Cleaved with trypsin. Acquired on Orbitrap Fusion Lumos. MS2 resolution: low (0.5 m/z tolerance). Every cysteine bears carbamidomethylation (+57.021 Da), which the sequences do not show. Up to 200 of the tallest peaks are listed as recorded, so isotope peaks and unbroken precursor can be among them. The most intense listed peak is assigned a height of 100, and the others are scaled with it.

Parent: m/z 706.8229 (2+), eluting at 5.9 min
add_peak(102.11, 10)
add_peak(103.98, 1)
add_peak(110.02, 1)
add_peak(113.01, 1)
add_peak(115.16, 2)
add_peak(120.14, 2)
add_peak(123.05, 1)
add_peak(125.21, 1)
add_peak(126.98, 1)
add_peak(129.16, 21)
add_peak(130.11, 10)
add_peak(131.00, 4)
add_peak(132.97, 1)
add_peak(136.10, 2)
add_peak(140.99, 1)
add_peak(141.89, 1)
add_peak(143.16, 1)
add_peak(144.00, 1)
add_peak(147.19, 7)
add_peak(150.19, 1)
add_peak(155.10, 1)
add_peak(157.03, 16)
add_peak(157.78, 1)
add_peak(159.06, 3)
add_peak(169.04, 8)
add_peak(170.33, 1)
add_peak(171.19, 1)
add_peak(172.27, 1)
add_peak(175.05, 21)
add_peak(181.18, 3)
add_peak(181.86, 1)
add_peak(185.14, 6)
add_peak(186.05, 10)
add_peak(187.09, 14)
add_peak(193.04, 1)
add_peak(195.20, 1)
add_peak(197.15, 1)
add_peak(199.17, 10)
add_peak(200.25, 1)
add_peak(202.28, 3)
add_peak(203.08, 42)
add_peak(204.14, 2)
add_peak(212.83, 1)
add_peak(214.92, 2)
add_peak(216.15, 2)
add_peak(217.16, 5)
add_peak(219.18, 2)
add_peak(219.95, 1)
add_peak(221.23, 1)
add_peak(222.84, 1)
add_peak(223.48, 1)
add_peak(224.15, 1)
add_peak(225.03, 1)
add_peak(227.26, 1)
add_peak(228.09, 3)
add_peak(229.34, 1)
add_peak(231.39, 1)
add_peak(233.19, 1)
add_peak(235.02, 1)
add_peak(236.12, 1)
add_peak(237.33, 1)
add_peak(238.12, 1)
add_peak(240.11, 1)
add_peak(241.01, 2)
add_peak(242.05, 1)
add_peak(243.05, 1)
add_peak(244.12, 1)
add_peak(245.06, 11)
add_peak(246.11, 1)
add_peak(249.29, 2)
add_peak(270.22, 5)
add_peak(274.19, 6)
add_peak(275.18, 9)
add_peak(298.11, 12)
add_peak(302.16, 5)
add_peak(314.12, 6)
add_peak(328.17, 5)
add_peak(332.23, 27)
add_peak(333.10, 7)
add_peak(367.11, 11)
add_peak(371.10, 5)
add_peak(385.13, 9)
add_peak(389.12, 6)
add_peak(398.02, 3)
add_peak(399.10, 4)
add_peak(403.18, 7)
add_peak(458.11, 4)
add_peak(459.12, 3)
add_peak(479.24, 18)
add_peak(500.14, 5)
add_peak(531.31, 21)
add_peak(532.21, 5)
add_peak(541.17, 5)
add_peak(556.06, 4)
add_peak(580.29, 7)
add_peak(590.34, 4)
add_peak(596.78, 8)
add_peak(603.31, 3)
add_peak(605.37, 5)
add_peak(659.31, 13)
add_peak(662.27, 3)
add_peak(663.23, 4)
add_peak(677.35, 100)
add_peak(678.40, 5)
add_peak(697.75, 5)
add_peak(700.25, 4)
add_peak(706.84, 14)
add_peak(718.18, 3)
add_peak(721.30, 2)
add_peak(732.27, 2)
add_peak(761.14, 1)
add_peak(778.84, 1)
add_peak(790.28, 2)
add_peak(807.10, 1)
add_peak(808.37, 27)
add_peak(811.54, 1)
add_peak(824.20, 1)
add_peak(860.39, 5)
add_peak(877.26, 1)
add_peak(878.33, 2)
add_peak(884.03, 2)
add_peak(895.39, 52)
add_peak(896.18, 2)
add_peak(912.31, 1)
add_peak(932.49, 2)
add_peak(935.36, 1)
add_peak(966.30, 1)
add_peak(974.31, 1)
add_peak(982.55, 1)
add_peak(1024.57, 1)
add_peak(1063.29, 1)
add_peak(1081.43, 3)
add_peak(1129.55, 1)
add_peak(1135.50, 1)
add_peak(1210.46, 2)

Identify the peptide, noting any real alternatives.
SDEGESMPTFGKK
Estimated confidence: secure, 99%

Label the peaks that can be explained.
y1+: 147.19
y2+: 275.18
y3+: 332.23
y4+: 479.24
y5+: 580.29
y6+: 677.35
y7+: 808.37
y8+: 895.39
b2+: 203.08
b4+: 389.12
y1-H2O+: 129.16
y6-H2O+: 659.31
y11-H2O++: 596.78
b2-H2O+: 185.14
b2-NH3+: 186.05
b3-H2O+: 314.12
b4-H2O+: 371.10
b5-H2O+: 500.14
b7-H2O+: 718.18
a2+: 175.05
p-H2O++: 697.75
y6+ 13C: 678.40

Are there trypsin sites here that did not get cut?
Missed after K12; count 1.